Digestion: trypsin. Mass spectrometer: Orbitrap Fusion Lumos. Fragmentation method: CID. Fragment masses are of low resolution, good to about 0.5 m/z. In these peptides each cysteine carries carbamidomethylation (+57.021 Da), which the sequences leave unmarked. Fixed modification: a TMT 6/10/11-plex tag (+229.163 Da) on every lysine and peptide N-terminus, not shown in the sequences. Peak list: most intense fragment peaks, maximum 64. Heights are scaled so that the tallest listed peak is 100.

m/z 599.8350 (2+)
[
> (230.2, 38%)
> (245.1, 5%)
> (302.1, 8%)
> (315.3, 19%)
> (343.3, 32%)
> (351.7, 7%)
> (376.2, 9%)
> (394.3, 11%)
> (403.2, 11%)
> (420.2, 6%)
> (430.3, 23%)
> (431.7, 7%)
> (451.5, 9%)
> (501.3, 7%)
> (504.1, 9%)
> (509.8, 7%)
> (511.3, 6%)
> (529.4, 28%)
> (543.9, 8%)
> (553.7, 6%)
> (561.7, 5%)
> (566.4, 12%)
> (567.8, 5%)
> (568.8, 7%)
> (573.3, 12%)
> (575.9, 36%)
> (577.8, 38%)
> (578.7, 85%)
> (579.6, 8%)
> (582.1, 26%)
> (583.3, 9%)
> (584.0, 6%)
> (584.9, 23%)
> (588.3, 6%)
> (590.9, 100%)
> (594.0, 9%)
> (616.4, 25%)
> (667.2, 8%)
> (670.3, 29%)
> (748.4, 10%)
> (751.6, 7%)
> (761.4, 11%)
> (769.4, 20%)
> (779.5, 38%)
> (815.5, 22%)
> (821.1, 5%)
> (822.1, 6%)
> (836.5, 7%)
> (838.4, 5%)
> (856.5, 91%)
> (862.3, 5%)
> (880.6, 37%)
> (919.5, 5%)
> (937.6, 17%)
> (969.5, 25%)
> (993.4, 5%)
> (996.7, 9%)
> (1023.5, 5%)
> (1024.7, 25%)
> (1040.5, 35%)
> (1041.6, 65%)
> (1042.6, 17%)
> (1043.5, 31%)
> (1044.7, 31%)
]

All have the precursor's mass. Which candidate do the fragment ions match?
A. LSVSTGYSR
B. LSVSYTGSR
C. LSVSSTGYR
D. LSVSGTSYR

Choice B (LSVSYTGSR).

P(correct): 99%
Fragment ions:
- y6+, 670.3
- y7+, 769.4
- y8+, 856.5
- b1+, 343.3
- b2+, 430.3
- b3+, 529.4
- b4+, 616.4
- b5+, 779.5
- b6+, 880.6
- b7+, 937.6
- b8+, 1024.7
- y2-NH3+, 245.1
- y3-NH3+, 302.1
- y8-H2O+, 838.4
- b3-H2O+, 511.3
- b7-H2O+, 919.5
- a1+, 315.3
- a3+, 501.3
- a8+, 996.7
- prec-H2O++, 590.9